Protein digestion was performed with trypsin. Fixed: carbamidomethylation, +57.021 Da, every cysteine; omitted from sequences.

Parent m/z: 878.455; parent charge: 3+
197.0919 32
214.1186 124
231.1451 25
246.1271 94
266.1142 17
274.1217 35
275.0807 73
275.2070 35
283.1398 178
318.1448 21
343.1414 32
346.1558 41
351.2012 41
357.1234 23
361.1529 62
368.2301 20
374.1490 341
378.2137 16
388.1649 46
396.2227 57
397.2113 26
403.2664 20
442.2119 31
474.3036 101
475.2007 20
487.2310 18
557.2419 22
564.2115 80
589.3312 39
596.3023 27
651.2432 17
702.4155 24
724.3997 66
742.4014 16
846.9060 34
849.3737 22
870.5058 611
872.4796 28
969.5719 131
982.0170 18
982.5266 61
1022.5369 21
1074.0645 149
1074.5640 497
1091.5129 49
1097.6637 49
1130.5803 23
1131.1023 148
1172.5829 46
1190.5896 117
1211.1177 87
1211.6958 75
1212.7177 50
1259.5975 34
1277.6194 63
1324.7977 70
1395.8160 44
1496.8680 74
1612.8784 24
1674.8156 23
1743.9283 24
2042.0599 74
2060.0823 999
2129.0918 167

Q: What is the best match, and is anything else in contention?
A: VNCISPGYMDTALNKVPALDAQKK
Match probability: 99%

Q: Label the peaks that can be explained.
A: 197.0919 (b2-NH3) | 214.1186 (b2) | 246.1271 (internal CI-CO) | 274.1217 (internal CI) | 275.0807 (internal NC) | 275.2070 (y2) | 318.1448 (internal PGY) | 343.1414 (internal CIS-H2O) | 346.1558 (a3) | 357.1234 (b3-NH3) | 361.1529 (internal CIS) | 374.1490 (b3) | 388.1649 (internal NCI) | 403.2664 (y3) | 474.3036 (y4) | 487.2310 (b4) | 557.2419 (b5-NH3) | 564.2115 (internal PGYMD) | 589.3312 (y5) | 596.3023 (internal PALDAQ) | 702.4155 (y6) | 870.5058 (y8) | 969.5719 (y9) | 982.0170 (y18(2+)) | 1074.0645 (y20(2+)) | 1097.6637 (y10) | 1211.6958 (y11) | 1324.7977 (y12) | 1395.8160 (y13) | 1496.8680 (y14) | 2042.0599 (y19-H2O) | 2060.0823 (y19) | 2129.0918 (y20-H2O)